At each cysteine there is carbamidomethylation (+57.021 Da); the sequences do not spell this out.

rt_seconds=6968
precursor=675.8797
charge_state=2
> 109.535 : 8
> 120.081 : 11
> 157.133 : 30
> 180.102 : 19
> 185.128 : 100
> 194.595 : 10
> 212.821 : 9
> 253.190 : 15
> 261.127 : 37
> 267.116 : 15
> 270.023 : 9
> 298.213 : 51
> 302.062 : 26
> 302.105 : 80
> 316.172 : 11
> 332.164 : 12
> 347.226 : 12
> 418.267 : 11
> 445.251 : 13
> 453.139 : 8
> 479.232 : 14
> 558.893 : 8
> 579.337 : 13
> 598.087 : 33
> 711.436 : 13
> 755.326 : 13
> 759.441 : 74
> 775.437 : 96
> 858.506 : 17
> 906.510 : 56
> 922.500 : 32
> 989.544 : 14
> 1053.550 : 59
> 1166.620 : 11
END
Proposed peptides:
1. LAIM[+15.9949]FPMIATVK - probable
2. LAIMFPM[+15.9949]IATVK - outside chance
These differ only in where the modification sits.
Formula: C63H107N13O15S2
Calculated monoisotopic mass: 1349.7451 Da
Error: -0.2 ppm
Share of listed intensity explained: 54%
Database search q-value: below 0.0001
Observed mass: 1349.745 Da
What each peak is for the leading candidate:
120.081	immonium F
157.133	a2
185.128	b2
261.127	internal IM[+15.9949]
298.213	b3
332.164	internal AIM[+15.9949]
347.226	y3
418.267	y4
445.251	b4
479.232	internal AIM[+15.9949]F
759.441	y7
906.510	y8
989.544	y9-CH4SO
1053.550	y9
1166.620	y10

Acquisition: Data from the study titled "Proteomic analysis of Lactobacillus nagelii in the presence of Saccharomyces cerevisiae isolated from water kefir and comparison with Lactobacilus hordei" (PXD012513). Cultures TCA-precipitated, acetone washed, urea lysis with glass-bead disruption, DTT reduction, chloroacetamide alkylation, trypsin digestion, C18 desalting; nanoLC C18 120 min gradient on Q Exactive HF, data-dependent HCD, label-free. Recorded for this sample: organism: Liquorilactobacillus hordei; strain: TMW 1.1822; material: whole culture cells; treatment: none (single culture); time: 10 hour; medium: water kefir medium. Digestion protease: trypsin. MS2 spectra: HCD, acquired on Q Exactive HF.